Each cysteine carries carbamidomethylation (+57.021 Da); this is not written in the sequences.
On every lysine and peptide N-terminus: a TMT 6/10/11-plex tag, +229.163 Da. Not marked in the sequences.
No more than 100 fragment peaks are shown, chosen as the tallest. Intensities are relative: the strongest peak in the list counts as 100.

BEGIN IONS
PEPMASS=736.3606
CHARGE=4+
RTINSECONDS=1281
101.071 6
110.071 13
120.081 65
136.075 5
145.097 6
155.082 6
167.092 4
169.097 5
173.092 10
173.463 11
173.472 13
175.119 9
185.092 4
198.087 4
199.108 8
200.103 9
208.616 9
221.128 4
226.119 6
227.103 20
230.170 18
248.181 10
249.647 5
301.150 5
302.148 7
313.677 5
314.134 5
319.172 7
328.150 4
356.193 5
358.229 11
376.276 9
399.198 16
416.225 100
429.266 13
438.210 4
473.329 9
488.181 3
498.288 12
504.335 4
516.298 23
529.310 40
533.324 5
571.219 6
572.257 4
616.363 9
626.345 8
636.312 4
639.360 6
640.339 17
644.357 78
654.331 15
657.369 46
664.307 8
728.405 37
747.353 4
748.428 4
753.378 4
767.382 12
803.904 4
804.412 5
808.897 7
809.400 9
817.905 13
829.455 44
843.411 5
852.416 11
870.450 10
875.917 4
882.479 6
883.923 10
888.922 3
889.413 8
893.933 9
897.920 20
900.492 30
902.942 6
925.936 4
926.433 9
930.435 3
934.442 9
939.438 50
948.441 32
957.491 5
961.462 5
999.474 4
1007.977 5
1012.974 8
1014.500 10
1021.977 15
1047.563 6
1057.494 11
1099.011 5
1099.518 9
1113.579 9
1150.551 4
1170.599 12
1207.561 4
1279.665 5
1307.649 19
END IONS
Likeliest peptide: QASQPESGVGHPETCTFATAQLPSGR
How sure: near certain, 99%
Mods: only the fixed ones
Molecular formula: C121[13C]4H197N36[15N]O43S
Calculated monoisotopic mass: 2941.4191 Da
Error: -2.0 ppm
Matched intensity: 82%
Bonds covered: 22 of 25
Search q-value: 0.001
Source protein: pyridoxal 5'-phosphate synthase (CTHT_0032540, G0S578)
Location: 64-89
Species: Chaetomium thermophilum
Order taken from the database: P5-E6, P12-E13, S24-G25
Ion assignments: 101.071 = Imm-Q, 110.071 = Imm-H, 120.081 = Imm-F, 145.097 = internal AT-28, 155.082 = internal AT-18, 173.092 = internal AT, 175.119 = y(1), 185.092 = internal PS, 199.108 = internal PE-28, 200.103 = y(4)-17^2, 208.616 = y(4)^2, 226.119 = internal QP, 227.103 = internal PE, 230.170 = whole tag, 301.150 = internal TAQ, 302.148 = y(3)-17, 314.134 = internal PES, 319.172 = y(3), 328.150 = internal PET, 356.193 = y(7)-17^2, 358.229 = b(1), 399.198 = y(4)-17, 416.225 = y(4), 429.266 = b(2), 488.181 = internal PETC, 498.288 = b(3)-18, 516.298 = b(3), 529.310 = y(5), 616.363 = a(4), 626.345 = b(4)-18, 639.360 = y(6)-18, 640.339 = y(6)-17, 644.357 = b(4), 654.331 = b(11)^2, 657.369 = y(6), 728.405 = y(7), 767.382 = b(13)^2, 808.897 = b(14)-18^2, 809.400 = b(14)-18^2 isotope, 817.905 = b(14)^2, 829.455 = y(8), 870.450 = b(6), 882.479 = y(9)-18, 888.922 = b(15)-18^2, 889.413 = b(15)-17^2, 897.920 = b(15)^2, 900.492 = y(9), 939.438 = b(16)-18^2, 948.441 = b(16)^2, 957.491 = b(7), 1012.974 = b(17)-18^2, 1014.500 = b(8), 1021.977 = b(17)^2, 1047.563 = y(10), 1057.494 = b(18)^2, 1099.011 = b(19)-18^2, 1099.518 = b(19)-18^2 isotope, 1113.579 = b(9), 1170.599 = b(10), 1207.561 = b(21)^2, 1279.665 = a(11), 1307.649 = b(11)

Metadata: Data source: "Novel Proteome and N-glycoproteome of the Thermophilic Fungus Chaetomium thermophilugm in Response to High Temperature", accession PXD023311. The sample was prepared from Thermochaetoides thermophila. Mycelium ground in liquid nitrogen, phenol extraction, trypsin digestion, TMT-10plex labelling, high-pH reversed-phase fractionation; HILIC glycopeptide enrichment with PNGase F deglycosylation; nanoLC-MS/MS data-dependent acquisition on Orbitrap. Sample details: strain: CGMCC 3.17990; material: mycelium; medium: CCM medium; time: 3 days growth; temperature: 30, 50 and 55 °C mixed in one TMT set; fraction: 4. Digestion enzyme: trypsin. Measured on Q Exactive Plus (HCD).